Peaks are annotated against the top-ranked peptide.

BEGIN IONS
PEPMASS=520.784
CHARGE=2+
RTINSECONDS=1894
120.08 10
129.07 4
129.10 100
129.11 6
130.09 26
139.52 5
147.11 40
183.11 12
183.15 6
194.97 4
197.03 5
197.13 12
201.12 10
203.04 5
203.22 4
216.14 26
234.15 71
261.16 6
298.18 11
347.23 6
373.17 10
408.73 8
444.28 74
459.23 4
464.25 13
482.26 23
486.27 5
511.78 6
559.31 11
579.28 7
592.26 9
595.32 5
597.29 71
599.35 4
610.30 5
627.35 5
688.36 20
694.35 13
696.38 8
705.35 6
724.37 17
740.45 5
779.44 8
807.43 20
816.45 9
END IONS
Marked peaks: y1+ +K at 147.11; y2+ +S at 234.15; y3+ +L at 347.23; y4+ +P at 444.28; y5+ +D at 559.31; y6+ +E at 688.36; y7+ +K at 816.45; y7++ at 408.73; b4+ at 482.26; b5+ +D at 597.29; b6+ +P at 694.35; b7+ +L at 807.43; y1-H2O+ at 129.10; y1-NH3+ at 130.09; y2-H2O+ at 216.14; b4-H2O+ at 464.25; b5-H2O+ at 579.28; a2+ at 197.13; a7+ at 779.44; precursor-H2O++ at 511.78; int(LS-H2O) at 183.11; int(LS) at 201.12; int(PLS) at 298.18; int(KED) at 373.17
Peptide call: (-17.03)-QIKEDPLSK [99%]
Modifications: cyclisation to pyroglutamate on the N-terminus | Elemental formula: C46H77N11O16 | Calculated mass: 1039.5550 Da | Explained intensity: 83% | Species: Trichoplusia ni | Stretches of unproven order: Q1-I2

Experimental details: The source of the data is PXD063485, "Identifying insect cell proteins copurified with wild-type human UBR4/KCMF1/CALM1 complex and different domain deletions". The sample material stems from Trichoplusia ni. Cleaved with trypsin. Recorded with HCD fragmentation (instrument: Orbitrap Exploris 480).